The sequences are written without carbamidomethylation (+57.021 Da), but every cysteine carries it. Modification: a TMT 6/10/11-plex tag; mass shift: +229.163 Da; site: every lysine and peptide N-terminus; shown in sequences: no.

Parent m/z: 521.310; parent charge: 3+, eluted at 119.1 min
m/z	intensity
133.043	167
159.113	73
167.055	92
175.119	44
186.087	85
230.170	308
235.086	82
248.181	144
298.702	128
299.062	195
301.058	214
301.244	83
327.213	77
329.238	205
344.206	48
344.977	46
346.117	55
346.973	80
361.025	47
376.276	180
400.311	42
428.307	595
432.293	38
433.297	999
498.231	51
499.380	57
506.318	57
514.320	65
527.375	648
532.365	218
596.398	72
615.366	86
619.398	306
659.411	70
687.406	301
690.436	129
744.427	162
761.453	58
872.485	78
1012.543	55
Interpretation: VVVCGQASVGK - 99%
Modifications: only the fixed ones
Intensity explained: 74%
Bonds covered: 10 of 10
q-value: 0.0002
Protein match: NF-kappa-B inhibitor-interacting Ras-like protein 2 (NKIRAS2, Q9NYR9)
Residues: 7-17
Taxon: Homo sapiens
Neutral mass: 1560.908 Da
Assigned peaks:
133.04,imm(C(cam))
186.09,internal GQ
230.17,cleaved tag
301.24,a1
329.24,b1
346.12,internal CGQ
376.28,y1
400.31,a2
428.31,b2
433.30,y2
499.38,a3
527.38,b3
532.37,y3
619.40,y4
659.41,a4
687.41,b4
690.44,y5
744.43,b5
872.49,b6
1012.54,b8-H2O

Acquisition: The sample originates from Homo sapiens. Recorded for this sample: material: lung tissue; clinical group: never-smoker lung adenocarcinoma without EGFR or ALK alteration; extract: tryptic peptides, high-pH reversed-phase fraction, global proteome; fraction: 16. The protease used was trypsin. The measurements used Q Exactive as the mass spectrometer and HCD for fragmentation.